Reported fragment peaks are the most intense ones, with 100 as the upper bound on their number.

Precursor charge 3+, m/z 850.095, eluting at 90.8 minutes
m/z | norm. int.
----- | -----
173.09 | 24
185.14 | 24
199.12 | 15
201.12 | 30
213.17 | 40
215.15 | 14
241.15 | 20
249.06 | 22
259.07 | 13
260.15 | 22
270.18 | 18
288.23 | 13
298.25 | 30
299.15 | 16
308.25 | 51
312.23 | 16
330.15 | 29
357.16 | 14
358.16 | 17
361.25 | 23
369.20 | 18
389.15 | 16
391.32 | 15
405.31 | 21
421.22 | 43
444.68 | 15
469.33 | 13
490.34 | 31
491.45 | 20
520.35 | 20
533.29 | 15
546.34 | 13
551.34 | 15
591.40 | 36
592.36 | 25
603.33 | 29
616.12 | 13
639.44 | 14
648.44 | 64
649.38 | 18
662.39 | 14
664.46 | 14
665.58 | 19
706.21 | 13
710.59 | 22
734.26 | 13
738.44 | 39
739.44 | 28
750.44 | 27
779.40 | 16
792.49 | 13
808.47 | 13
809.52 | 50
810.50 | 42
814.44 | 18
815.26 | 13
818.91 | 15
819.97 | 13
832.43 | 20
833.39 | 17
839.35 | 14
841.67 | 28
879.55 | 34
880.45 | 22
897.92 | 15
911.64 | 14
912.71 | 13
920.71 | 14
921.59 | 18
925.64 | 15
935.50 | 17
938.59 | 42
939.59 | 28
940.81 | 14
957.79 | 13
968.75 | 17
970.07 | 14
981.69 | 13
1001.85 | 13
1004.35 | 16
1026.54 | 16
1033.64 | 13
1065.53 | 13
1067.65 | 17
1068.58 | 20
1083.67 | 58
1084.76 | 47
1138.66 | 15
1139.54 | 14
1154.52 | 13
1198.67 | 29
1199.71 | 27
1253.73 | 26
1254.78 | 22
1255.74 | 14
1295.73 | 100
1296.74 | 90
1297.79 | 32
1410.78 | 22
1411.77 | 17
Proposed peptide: GIHIVAFAEEADPDGFEFLETLK
Estimated confidence: confident
Modified residues: none
Molecular formula: C118H174N26O37
Monoisotopic mass: 2547.2533 Da
Bonds covered: 19 of 22
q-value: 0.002
Species: Homo sapiens
Neutral mass: 2547.263 Da
Specificity: one end was not made by the enzyme
Order taken from the database: G1-H3, L22-K23
Peak labels: 260.15 y2, 308.25 b3, 361.25 y3, 405.31 b8(2+), 421.22 b4, 490.34 y4, 520.35 b5, 591.40 b6, 603.33 y5, 648.44 y11(2+), 706.21 y12(2+), 738.44 b7, 750.44 y6, 809.52 b8, 879.55 y7, 880.45 y7+i, 938.59 b9, 939.59 b9+i, 1026.54 y8, 1067.65 b10, 1083.67 y9, 1084.76 y9+i, 1138.66 b11, 1139.54 b11+i, 1198.67 y10, 1199.71 y10+i, 1253.73 b12, 1254.78 b12+i, 1295.73 y11, 1296.74 y11+i, 1410.78 y12, 1411.77 y12+i

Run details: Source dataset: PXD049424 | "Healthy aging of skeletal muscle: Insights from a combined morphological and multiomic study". The sample was prepared from Homo sapiens. Sample conditions: material: skeletal muscle biopsy; clinical group: healthy (no neuromuscular disorder); extract: whole tissue protein lysate, tryptic digest. Cleaved with trypsin. Instrument used: Orbitrap Fusion Lumos. Fragmentation used: HCD. The fragment scans are low resolution (about ±0.5 m/z).